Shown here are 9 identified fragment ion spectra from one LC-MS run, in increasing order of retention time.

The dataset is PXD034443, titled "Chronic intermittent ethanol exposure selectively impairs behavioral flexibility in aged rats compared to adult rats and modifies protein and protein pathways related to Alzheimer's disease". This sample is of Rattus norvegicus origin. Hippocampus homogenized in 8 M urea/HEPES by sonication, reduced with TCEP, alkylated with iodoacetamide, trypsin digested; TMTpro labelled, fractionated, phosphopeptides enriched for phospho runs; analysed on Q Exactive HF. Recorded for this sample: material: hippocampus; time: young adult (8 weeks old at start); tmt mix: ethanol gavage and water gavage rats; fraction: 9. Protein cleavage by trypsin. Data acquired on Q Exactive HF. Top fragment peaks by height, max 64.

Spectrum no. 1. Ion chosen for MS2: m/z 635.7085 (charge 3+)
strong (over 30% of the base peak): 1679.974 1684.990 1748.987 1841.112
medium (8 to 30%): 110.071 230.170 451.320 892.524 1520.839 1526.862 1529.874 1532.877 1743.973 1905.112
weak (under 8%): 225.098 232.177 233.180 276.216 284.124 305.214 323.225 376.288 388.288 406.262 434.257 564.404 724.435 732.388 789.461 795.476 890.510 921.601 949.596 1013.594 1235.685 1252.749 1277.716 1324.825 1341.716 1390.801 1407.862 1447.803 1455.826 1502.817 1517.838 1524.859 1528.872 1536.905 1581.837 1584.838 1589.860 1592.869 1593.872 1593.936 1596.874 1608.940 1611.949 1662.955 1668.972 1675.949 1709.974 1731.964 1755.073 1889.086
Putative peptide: (tmtpro)-EM(ox)K(tmtpro)PAC(cam)IK(tmtpro)
Conf.: 0.90
Competing matches: none
Modified residues: a TMTpro tag on the N-terminus, oxidation on M2, a TMTpro tag on K3, carbamidomethylation on C6 and a TMTpro tag on K8
Chemical formula: C65[13C]21H148N14[15N]6O22S2
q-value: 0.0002
Measured neutral mass: 1904.104 Da
Peaks accounted for: 892.524 y(5) | 1905.112 precursor | 451.320 y(1) | 949.596 b(3)-CH4SO | 434.257 b(1) | 305.214 cleaved tag | 724.435 y(3) | 1407.862 y(7)-CH4SO | 564.404 y(2) | 795.476 y(4) | 1277.716 b(6)-CH4SO | 1324.825 y(6) | 406.262 a(1) | 1390.801 b(7)-CH4SO | 1013.594 b(3) | 1341.716 b(6)

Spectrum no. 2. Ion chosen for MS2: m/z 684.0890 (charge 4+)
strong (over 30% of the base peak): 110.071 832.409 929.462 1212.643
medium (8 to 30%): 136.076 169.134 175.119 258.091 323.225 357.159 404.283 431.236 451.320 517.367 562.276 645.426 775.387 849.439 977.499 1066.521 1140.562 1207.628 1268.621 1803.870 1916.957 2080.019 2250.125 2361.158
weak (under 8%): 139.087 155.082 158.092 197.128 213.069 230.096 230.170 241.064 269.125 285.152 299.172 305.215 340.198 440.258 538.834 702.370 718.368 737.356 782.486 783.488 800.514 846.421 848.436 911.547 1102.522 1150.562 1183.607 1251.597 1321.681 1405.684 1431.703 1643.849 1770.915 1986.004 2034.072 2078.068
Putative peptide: (tmtpro)-C(cam)PVQGLYLC(cam)GSGAHPGGGVMGAAGR
Conf.: 0.90
Competing matches: none
Modified residues: a TMTpro tag on the N-terminus, carbamidomethylation on C1 and carbamidomethylation on C9
Chemical formula: C109[13C]7H186N34[15N]2O34S3
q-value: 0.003
Measured neutral mass: 2732.327 Da
Peaks accounted for: 929.462 y(11) | 110.071 immonium H | 832.409 y(10) | 136.076 immonium Y | 562.276 y(6) | 775.387 y(9) | 175.119 y(1) | 431.236 y(5) | 1066.521 y(12) | 305.215 cleaved tag | 1251.597 b(23)^2 | 269.125 int. PGGG | 299.172 int. QGL | 718.368 y(8) | 158.092 y(1)-NH3

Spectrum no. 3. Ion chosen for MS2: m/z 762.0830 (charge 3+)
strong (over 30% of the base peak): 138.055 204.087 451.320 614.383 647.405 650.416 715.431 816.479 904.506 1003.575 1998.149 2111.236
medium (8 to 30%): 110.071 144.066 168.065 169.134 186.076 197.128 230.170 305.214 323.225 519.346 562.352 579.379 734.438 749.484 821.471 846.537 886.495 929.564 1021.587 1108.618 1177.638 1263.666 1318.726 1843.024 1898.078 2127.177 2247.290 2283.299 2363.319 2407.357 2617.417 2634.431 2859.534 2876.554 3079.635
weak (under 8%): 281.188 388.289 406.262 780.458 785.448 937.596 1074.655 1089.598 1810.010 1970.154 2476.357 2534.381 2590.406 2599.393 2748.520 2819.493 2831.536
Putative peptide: (tmtpro)-TIQSSTVSSC(cam)ITTYK(tmtpro)
Conf.: 0.99
Competing matches: none
Modified residues: a TMTpro tag on the N-terminus, carbamidomethylation on C10 and a TMTpro tag on K15
Chemical formula: C86[13C]14H168N20[15N]4O33S
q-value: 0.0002
Measured neutral mass: 2283.227 Da
Peaks accounted for: 451.320 y(1) | 904.506 b(6)-H2O | 816.479 y(4) | 614.383 y(2) | 647.405 b(3) | 1003.575 b(7)-H2O | 715.431 y(3) | 734.438 b(4) | 1021.587 b(7) | 1108.618 b(8) | 519.346 b(2) | 821.471 b(5) | 1263.666 y(8) | 305.214 cleaved tag | 1177.638 b(9)-H2O | 929.564 y(5) | 1089.598 y(6) | 406.262 b(1)

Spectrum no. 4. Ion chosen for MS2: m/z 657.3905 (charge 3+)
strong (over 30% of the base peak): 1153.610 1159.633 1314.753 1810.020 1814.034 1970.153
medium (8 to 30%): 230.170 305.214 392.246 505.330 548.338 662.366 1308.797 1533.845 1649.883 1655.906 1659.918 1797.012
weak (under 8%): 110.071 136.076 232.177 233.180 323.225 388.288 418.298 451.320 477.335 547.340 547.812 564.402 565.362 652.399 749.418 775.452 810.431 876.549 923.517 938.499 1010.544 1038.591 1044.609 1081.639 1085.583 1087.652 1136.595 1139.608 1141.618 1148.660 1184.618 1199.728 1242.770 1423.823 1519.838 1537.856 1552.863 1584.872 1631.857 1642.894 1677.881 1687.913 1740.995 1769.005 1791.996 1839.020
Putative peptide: (tmtpro)-LEDIYRPTINK(tmtpro)
Conf.: 0.90
Competing matches: none
Modified residues: a TMTpro tag on the N-terminus and a TMTpro tag on K11
Chemical formula: C77[13C]14H150N18[15N]4O25
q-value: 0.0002
Measured neutral mass: 1969.150 Da
Peaks accounted for: 1970.153 precursor | 662.366 b(3) | 305.214 cleaved tag | 1308.797 y(8) | 548.338 y(2)-NH3 | 876.549 y(5) | 451.320 y(1) | 775.452 b(4) | 136.076 immonium Y | 565.362 y(2) | 418.298 b(1) | 1423.823 y(9) | 1519.838 b(10) | 1552.863 y(10) | 547.812 b(6)^2 | 547.340 b(2)

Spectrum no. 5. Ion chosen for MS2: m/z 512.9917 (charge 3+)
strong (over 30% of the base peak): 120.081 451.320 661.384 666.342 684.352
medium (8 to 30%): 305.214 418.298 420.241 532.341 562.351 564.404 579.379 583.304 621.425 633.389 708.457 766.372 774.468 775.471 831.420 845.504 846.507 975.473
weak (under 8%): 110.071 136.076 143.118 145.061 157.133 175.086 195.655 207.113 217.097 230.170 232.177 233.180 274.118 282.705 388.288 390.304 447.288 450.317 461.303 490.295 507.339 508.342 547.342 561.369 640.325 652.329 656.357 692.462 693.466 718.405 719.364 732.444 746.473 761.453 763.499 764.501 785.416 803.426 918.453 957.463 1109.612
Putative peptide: (tmtpro)-INELAIQK(tmtpro)
Conf.: 0.99
Competing matches: none
Modified residues: a TMTpro tag on the N-terminus and a TMTpro tag on K8
Chemical formula: C57[13C]14H123N13[15N]4O19
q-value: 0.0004
Measured neutral mass: 1535.953 Da
Peaks accounted for: 451.320 y(1) | 661.384 b(3) | 579.379 y(2) | 562.351 y(2)-NH3 | 532.341 b(2) | 305.214 cleaved tag | 774.468 b(4) | 418.298 b(1) | 633.389 a(3) | 845.504 b(5) | 561.369 y(2)-H2O | 746.473 y(4)-NH3 | 692.462 y(3) | 390.304 a(1) | 763.499 y(4)

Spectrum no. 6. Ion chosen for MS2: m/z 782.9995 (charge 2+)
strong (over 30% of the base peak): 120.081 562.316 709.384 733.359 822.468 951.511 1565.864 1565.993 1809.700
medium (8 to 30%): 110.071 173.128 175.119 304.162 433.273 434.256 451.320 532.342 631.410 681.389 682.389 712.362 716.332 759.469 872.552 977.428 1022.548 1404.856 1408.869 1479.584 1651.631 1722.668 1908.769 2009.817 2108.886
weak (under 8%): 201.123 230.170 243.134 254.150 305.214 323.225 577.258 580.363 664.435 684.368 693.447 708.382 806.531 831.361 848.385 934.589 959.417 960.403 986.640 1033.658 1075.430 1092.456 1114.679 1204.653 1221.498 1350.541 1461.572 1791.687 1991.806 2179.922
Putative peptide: (tmtpro)-QVVQLIEK(tmtpro)
Conf.: 0.90
Competing matches: none
Modified residues: a TMTpro tag on the N-terminus and a TMTpro tag on K8
Chemical formula: C59[13C]14H127N13[15N]4O19
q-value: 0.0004
Measured neutral mass: 1563.984 Da
Peaks accounted for: 759.469 b(4) | 433.273 b(1) | 872.552 b(5) | 532.342 b(2) | 451.320 y(1) | 631.410 b(3) | 580.363 y(2) | 693.447 y(3) | 305.214 cleaved tag | 806.531 y(4) | 934.589 y(5) | 1033.658 y(6) | 1114.679 b(7)

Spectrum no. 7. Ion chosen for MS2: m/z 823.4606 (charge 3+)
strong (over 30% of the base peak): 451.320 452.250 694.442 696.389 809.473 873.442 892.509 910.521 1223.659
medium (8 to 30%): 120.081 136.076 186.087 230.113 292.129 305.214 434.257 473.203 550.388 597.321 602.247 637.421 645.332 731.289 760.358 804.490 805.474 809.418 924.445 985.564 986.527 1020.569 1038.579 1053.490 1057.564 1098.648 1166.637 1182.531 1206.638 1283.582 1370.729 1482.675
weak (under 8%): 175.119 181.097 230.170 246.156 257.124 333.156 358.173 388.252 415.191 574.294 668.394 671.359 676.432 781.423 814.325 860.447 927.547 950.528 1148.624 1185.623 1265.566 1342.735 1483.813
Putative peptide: (tmtpro)-EYVLTQQGFIYQGSVK(tmtpro)
Conf.: 0.99
Competing matches: none
Modified residues: a TMTpro tag on the N-terminus and a TMTpro tag on K16
Chemical formula: C102[13C]14H180N22[15N]4O32
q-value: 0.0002
Measured neutral mass: 2467.360 Da
Peaks accounted for: 1223.659 b(8) | 809.473 b(4) | 696.389 b(3) | 694.442 y(4) | 451.320 y(1) | 910.521 b(5) | 892.509 b(5)-H2O | 1038.579 b(6) | 597.321 b(2) | 985.564 y(6) | 120.081 immonium F | 136.076 immonium Y | 1166.637 b(7) | 1020.569 b(6)-H2O | 550.388 y(2) | 637.421 y(3) | 1370.729 b(9) | 805.474 y(5)-NH3 | 230.113 int. TQ | 1206.638 b(8)-NH3 | 434.257 b(1) | 1098.648 y(7) | 804.490 y(5)-H2O | 305.214 cleaved tag | 186.087 int. QG | 292.129 int. YQ | 668.394 a(3) | 1342.735 a(9) | 257.124 int. QQ | 1148.624 b(7)-H2O | 333.156 int. QGF | 415.191 int. TQQG | 358.173 int. TQQ | 1483.813 b(10) | 676.432 y(4)-H2O
Probably mixed in: (tmtpro)-M(ox)PPYDEETQAIIDAAQEAR/3 at m/z 823.40, with 175.119 y(1) | 246.156 y(2) | 574.294 y(5) | 645.332 y(6) | 760.358 y(7) | 809.418 b(4) | 873.442 y(8) | 924.445 b(5) | 986.527 y(9) | 1053.490 b(6) | 1057.564 y(10) | 1182.531 b(7) | 1185.623 y(11) | 1283.582 b(8) | 1482.675 b(10)

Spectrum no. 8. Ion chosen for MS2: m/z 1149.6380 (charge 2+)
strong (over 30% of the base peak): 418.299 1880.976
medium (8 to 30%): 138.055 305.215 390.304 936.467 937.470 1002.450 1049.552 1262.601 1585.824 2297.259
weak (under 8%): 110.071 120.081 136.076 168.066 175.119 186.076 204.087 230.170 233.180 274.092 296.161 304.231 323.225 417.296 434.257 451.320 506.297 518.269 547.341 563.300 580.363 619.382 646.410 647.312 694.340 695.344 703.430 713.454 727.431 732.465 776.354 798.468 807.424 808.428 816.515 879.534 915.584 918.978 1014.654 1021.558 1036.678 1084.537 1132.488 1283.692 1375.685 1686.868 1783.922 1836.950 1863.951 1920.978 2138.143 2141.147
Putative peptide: (tmtpro)-LPPTPLLLFPEEEATNGR
Conf.: 0.99
Competing matches: none
Modified residues: a TMTpro tag on the N-terminus
Chemical formula: C99[13C]7H169N23[15N]2O31
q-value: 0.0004
Measured neutral mass: 2297.261 Da
Peaks accounted for: 1880.976 y(17) | 418.299 b(1) | 390.304 a(1) | 1585.824 y(14) | 1002.450 y(9) | 305.215 cleaved tag | 1262.601 y(11) | 1783.922 y(16) | 1375.685 y(12) | 296.161 int. PPT | 776.354 y(7) | 1686.868 y(15) | 619.382 int. PPTPLL | 647.312 y(6) | 518.269 y(5) | 713.454 b(4) | 1863.951 y(17)-NH3 | 175.119 y(1) | 120.081 immonium F | 506.297 int. PPTPL | 1036.678 b(7) | 1132.488 y(10)-NH3

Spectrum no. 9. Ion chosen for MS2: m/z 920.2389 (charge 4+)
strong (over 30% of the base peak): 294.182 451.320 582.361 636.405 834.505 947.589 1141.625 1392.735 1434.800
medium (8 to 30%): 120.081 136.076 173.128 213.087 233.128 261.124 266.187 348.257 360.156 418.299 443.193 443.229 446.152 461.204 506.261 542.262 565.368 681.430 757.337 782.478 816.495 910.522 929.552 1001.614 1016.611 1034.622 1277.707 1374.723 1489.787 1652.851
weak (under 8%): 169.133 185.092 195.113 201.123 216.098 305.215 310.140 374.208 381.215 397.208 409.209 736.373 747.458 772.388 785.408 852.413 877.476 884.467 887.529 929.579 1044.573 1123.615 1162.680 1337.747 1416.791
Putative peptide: (tmtpro)-LFAPTLSQDDPYLSIYDPPVPDFTVMK(tmtpro)
Conf.: 0.99
Competing matches: none
Modified residues: a TMTpro tag on the N-terminus and a TMTpro tag on K27
Chemical formula: C160[13C]14H263N31[15N]4O49S
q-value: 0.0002
Measured neutral mass: 3676.926 Da
Peaks accounted for: 1434.800 y(10) | 582.361 y(2) | 636.405 b(3) | 1141.625 y(7) | 1392.735 b(10) | 451.320 y(1) | 947.589 b(6) | 834.505 b(5) | 294.182 int. PPV | 681.430 y(3) | 565.368 b(2) | 213.087 int. DP | 233.128 int. PY-CO | 782.478 y(4) | 1034.622 b(7) | 816.495 b(5)-H2O | 136.076 immonium Y | 261.124 int. PY | 418.299 b(1) | 1277.707 b(9) | 1374.723 b(10)-H2O | 1489.787 b(11) | 1652.851 b(12) | 360.156 int. PDF | 929.552 y(5) | 120.081 immonium F | 446.152 int. SQDD | 1016.611 b(7)-H2O | 461.204 int. PDFT | 173.128 int. LS-CO | 506.261 int. PPVPD | 1162.680 b(8) | 1123.615 y(7)-H2O | 1337.747 y(9) | 310.140 int. DPP | 195.113 int. PP | 929.579 b(6)-H2O | 374.208 int. PYL | 185.092 int. DP-CO | 305.215 cleaved tag | 201.123 int. LS | 1416.791 y(10)-H2O | 409.209 int. DPPV | 216.098 int. SQ | 1044.573 y(6)